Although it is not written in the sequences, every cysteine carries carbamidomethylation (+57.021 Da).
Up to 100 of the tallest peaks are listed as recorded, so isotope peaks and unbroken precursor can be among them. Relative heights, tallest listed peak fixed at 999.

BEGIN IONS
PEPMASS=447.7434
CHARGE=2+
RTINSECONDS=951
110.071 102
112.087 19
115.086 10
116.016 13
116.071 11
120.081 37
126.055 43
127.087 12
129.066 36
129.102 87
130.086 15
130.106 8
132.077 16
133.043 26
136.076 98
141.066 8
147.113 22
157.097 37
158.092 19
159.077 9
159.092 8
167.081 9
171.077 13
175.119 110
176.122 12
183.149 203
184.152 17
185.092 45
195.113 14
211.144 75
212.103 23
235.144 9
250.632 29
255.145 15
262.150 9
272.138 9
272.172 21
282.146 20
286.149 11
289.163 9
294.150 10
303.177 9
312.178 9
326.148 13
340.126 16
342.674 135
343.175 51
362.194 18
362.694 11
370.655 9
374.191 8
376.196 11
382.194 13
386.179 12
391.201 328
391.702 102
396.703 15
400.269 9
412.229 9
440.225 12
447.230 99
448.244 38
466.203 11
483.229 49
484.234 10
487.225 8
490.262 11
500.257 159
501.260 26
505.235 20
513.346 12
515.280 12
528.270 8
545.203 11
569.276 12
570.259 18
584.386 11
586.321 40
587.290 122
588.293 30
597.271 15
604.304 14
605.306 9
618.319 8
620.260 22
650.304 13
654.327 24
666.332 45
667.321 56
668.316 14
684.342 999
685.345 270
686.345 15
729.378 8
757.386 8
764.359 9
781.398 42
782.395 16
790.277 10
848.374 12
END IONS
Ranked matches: {"LPPSPNNR": 0.99}
Mods: none; Molecular formula: C38H63N13O12; Calculated monoisotopic mass: 893.4719 Da; Intensity explained: 72%; Bond coverage: 6 of 7; From protein: Collagen alpha-1(VI) chain (COL6A1, P12109); Position in protein: 715-722; Protein's organism: Homo sapiens; Stretches of unproven order: P5-N6
Peaks accounted for:
imm R-NH3	112.087
internal PS-CO	157.097
y1-NH3+	158.092
internal PS-H2O	167.081
y1+	175.119
y1+ isotope	176.122
a2+	183.149
a2+ isotope	184.152
internal PS	185.092
internal PP	195.113
b2+	211.144
internal PN	212.103
y4++	250.632
y2-NH3+	272.138
internal PPS	282.146
y2+	289.163
y5++	294.150
internal PNN	326.148
y6++	342.674
y6++ isotope	343.175
y7-H2O++	382.194
y3-NH3+	386.179
y7++	391.201
y7++ isotope	391.702
y4-NH3+	483.229
y4-NH3+ isotope	484.234
y4+	500.257
y4+ isotope	501.260
y5-H2O+	569.276
y5-NH3+	570.259
y5+	587.290
y5+ isotope	588.293
y6-H2O+	666.332
y6-NH3+	667.321
y6+	684.342
y6+ isotope	685.345
y6+ 2nd isotope	686.345
y7+	781.398
y7+ isotope	782.395

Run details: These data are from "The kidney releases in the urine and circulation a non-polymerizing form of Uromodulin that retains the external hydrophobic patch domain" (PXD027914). Organism(s): Homo sapiens. Sample conditions: material: urine; method: Orbitrap Exploris 480, FAIMS 3 compensation voltages, 180 min gradient. The digestion used trypsin. Fragmentation method: HCD.